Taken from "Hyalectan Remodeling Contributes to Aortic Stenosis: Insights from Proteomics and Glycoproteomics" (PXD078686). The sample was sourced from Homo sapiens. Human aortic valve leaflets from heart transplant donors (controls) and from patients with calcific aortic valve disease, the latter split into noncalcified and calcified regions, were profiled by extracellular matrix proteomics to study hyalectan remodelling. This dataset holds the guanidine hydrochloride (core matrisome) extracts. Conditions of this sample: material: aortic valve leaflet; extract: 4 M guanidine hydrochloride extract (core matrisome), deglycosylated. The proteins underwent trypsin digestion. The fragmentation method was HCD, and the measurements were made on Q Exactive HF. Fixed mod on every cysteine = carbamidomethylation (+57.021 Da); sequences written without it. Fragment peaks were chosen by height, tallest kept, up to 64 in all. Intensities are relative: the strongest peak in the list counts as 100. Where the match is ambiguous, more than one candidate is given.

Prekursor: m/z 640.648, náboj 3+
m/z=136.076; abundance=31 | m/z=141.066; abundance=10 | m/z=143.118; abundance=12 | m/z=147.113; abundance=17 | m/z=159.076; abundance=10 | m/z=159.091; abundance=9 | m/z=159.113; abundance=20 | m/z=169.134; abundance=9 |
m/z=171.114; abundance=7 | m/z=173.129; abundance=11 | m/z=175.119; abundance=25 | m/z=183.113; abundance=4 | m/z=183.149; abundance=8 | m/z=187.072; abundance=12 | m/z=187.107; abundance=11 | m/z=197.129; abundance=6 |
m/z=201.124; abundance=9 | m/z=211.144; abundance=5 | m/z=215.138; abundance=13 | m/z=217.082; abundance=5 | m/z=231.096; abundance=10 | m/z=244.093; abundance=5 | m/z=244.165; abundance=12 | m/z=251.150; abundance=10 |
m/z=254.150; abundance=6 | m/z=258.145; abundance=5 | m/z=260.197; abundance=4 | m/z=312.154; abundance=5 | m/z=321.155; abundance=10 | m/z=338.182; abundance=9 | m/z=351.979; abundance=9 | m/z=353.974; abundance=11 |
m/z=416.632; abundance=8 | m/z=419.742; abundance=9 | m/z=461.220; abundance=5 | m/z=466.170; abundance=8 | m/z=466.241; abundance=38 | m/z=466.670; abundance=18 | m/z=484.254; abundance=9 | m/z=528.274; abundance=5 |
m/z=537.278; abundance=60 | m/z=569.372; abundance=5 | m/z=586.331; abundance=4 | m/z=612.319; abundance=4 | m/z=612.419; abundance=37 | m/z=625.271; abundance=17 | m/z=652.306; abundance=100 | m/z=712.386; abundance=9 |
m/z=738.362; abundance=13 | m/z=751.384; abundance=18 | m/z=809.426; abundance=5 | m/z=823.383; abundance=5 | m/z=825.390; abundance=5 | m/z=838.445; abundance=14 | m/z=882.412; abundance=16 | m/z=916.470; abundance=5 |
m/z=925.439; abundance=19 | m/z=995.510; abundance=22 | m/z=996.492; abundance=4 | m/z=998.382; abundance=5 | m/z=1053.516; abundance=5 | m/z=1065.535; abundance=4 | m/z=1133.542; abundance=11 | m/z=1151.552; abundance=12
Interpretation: ADGMLHISGLSSVDAGAYR (very high)
Formula: C81H130N24O28S
Calculated monoisotopic mass: 1918.9207 Da
Explained intensity: 57%
Bond coverage: 12 of 18
Protein match: Matrix-remodeling-associated protein 5 (MXRA5, Q9NR99)
Protein positions: 2597-2615
Protein's organism: Homo sapiens
Order taken from the database: A1-D2, M4-H6, S11-V13, G16-A17
Annotated peaks: y6 652.306, y5 537.278, y4 466.241, immonium Y 136.076, y1 175.119, internal SV-CO 159.113, y9 925.439, b6 625.271, b9 882.412, b7 738.362, b12-H2O 1151.552, b2 187.072, internal GL-CO 143.118, internal IS-CO 173.129, internal SV 187.107, internal LH 251.150, a2 159.076, y2-NH3 321.155, internal IS 201.124, y2 338.182, internal GL 171.114, b3 244.093, internal ISG 258.145, b8 825.390, internal IS-H2O 183.113